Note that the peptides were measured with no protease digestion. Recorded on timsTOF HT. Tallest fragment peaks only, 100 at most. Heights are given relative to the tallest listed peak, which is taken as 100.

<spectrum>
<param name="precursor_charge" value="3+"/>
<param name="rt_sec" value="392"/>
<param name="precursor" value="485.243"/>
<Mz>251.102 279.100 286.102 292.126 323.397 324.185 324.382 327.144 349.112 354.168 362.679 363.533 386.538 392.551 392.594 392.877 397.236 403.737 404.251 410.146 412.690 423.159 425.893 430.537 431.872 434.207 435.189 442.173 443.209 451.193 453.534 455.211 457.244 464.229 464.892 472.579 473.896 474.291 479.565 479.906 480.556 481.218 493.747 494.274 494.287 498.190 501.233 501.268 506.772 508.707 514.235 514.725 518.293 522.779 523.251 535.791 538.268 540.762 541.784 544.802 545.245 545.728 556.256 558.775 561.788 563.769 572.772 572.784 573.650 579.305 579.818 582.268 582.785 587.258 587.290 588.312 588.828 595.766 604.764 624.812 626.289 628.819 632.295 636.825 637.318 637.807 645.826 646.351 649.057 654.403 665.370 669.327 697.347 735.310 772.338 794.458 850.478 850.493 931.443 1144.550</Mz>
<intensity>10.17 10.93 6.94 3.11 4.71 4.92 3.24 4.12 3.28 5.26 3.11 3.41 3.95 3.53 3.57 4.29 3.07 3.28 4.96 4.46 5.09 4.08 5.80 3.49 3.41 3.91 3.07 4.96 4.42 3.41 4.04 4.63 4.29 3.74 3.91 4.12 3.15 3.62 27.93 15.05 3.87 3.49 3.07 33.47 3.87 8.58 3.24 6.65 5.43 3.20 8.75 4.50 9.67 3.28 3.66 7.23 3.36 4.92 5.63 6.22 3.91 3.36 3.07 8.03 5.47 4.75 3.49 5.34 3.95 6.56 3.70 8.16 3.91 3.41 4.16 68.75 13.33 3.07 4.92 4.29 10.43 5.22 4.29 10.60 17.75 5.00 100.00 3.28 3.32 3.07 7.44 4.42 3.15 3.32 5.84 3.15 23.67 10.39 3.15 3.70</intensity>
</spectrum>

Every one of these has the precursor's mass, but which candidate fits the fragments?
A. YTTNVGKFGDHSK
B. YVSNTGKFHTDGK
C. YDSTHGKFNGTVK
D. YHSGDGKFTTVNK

Best fit: C
In terms of matched b and y ions, the counts are 1 for A, 1 for B, 11 for C and 1 for D.

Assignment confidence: secure
Fragment matches: {"y4": 404.251, "y5": 518.293, "y6": 665.370, "y7++": 397.236, "y8": 850.478, "y9++": 494.274, "y10++": 544.802, "y10+++": 363.533, "y11++": 588.312, "y12++": 645.826, "b2": 279.100, "b11++": 604.764, "y5-NH3": 501.268, "y6-H2O++": 324.185, "y10-H2O++": 535.791, "y11-H2O++": 579.305, "y12-H2O++": 636.825, "y12-NH3++": 637.318, "b7-NH3": 772.338, "b10-H2O++": 545.245, "b10-NH3++": 545.728, "b11-H2O++": 595.766, "a2": 251.102, "parent-NH3+++": 479.565}